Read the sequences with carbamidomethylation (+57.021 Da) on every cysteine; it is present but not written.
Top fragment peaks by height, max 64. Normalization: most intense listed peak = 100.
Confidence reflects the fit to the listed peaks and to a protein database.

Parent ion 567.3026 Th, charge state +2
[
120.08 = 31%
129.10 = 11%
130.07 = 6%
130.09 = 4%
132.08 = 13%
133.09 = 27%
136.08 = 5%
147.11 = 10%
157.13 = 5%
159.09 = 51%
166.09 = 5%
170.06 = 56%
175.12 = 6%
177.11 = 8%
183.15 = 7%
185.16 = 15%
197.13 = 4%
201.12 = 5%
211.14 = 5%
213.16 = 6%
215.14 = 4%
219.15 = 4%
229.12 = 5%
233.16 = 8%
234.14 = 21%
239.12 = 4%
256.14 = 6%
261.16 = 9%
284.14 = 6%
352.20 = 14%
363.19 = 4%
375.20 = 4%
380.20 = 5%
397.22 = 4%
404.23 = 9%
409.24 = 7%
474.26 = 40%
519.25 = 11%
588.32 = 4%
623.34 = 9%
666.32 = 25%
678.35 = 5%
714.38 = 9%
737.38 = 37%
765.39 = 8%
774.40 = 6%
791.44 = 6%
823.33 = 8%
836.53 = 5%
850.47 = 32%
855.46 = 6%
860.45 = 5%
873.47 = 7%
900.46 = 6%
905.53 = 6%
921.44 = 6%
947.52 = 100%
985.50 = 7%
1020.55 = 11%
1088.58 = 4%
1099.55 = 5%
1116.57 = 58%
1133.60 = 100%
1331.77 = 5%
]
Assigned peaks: 947.52 y8+, 1133.60 prec+, 159.09 Imm-W, 474.26 y8++, 737.38 y6+, 850.47 y7+, 120.08 Imm-F, 234.14 y2+, 129.10 y1-H2O+, 147.11 y1+, 714.38 int. PLNFLE, 623.34 y5+, 256.14 a2+, 900.46 b7+, 284.14 b2+, 130.09 y1-NH3+, 397.22 b3+, 363.19 y3+, 375.20 int. LNF
Rank 1: WPLNFLESK (prob. 99%)
Modified residues: none
Calculated mass: 1132.5917 Da
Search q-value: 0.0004
Observed mass: 1132.591 Da

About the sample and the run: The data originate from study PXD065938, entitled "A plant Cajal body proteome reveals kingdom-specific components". The sample was obtained from Nicotiana benthamiana. The protease used was trypsin. Fragment m/z values are singly charged equivalents where a charge could be assigned, and as recorded otherwise.